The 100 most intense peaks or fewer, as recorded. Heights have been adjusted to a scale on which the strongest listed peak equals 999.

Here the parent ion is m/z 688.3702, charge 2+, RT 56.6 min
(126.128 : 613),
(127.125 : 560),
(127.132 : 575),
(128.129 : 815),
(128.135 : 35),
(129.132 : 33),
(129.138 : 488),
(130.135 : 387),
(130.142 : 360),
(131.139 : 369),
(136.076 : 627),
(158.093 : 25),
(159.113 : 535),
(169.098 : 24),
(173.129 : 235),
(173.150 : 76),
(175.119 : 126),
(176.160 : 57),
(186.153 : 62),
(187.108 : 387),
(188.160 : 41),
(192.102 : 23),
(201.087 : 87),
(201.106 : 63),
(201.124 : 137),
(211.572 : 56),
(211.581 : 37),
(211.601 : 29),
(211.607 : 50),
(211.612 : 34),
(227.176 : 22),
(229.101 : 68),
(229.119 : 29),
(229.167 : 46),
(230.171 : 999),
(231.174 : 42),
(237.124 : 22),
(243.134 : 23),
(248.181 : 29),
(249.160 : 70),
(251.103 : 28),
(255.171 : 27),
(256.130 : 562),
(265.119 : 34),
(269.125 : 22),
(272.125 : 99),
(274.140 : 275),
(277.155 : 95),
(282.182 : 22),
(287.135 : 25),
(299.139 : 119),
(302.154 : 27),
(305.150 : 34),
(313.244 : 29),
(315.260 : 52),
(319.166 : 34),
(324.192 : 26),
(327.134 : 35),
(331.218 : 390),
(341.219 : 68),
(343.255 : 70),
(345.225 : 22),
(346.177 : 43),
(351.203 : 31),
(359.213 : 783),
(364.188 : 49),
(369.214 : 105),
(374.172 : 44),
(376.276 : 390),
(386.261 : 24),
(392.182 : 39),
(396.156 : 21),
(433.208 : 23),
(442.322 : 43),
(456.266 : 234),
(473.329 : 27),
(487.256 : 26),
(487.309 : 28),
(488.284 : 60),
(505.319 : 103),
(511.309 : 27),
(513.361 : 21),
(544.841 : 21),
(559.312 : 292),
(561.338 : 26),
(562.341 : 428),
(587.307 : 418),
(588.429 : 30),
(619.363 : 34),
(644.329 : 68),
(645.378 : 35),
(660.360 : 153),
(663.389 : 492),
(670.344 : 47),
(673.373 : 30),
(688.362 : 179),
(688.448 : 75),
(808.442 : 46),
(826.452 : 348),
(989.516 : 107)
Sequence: SVSLYYTGEK[TMT6plex], probability 0.99
Modifications: a TMT 6/10/11-plex tag on K10 | Chemical formula: C60[13C]4H99N12[15N]O20 | Precursor error: +1.8 ppm | Source protein: Nucleolin (Ncl, P09405) | Location: 460-469 | Organism: Mus musculus
Annotation:
- 230.171: cleaved tag
- 128.129: reporter ion
- 136.076: imm. Y
- 126.128: reporter ion
- 127.132: reporter ion
- 256.130: b3-H2O+
- 127.125: reporter ion
- 159.113: a2+
- 663.389: y4+
- 129.138: reporter ion
- 562.341: y3+
- 376.276: y1+
- 187.108: b2+
- 130.135: reporter ion
- 131.139: reporter ion
- 130.142: reporter ion
- 826.452: y5+
- 274.140: b3+
- 173.129: int. SL-CO
- 201.124: int. SL
- 299.139: int. YY-CO
- 989.516: y6+
- 369.214: b4-H2O+
- 505.319: y2+
- 277.155: int. LY
- 249.160: int. LY-CO
- 364.188: int. SLY
- 808.442: y5-H2O+
- 346.177: int. SLY-H2O
- 231.174: cleaved tag 13C
- 645.378: y4-H2O+
- 327.134: int. YY
- 128.135: reporter ion
- 265.119: int. YT
- 129.132: reporter ion
- 487.309: y2-H2O+
- 169.098: b2-H2O+
- 237.124: int. YT-CO

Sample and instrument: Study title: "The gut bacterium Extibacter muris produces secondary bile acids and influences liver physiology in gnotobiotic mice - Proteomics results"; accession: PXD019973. The analysed material came from Mus musculus. The sample: material: liver. Digestion was done with trypsin. The instrument in this experiment was Q Exactive HF.